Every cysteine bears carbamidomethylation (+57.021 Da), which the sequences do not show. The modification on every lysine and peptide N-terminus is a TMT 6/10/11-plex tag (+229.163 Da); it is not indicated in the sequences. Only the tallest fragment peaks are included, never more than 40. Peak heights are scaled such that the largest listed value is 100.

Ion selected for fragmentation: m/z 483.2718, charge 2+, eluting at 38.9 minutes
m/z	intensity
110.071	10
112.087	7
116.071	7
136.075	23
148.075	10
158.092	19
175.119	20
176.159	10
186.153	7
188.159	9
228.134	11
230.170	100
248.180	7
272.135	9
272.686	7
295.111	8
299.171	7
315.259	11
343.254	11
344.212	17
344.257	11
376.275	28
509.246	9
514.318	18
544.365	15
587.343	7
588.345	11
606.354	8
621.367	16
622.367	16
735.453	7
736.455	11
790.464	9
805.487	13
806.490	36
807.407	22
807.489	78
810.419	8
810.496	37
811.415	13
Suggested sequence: NIGYGGR
Confidence: 90%
Not ruled out: NLGYGGR [5%]
I/L variants: identical fragment masses.
Modified residues: only the fixed ones; Calculated monoisotopic mass: 964.5293 Da; Bonds covered: 4 of 6; Observed mass: 964.529 Da; Residues the ladder does not order: Y4-G6
Peak identities (best match): 112.087 [imm R-17]; 136.075 [imm Y]; 158.092 [y1-17]; 175.119 [y1]; 230.170 [intact tag]; 272.135 [y3-17]; 344.212 [b1]; 509.246 [y5]; 514.318 [b3]

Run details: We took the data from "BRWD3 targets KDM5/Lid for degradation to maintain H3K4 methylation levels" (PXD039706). The sample derives from Drosophila melanogaster. Sample conditions: material: embryos; time: 18-24 h after egg laying; extract: anti-HA immunoprecipitation; mixed conditions: BRWD3-HA IP and Oregon-R control IP, 3 replicates each. Enzyme used for proteolysis: trypsin. Instrument = Orbitrap Fusion; fragmentation = HCD.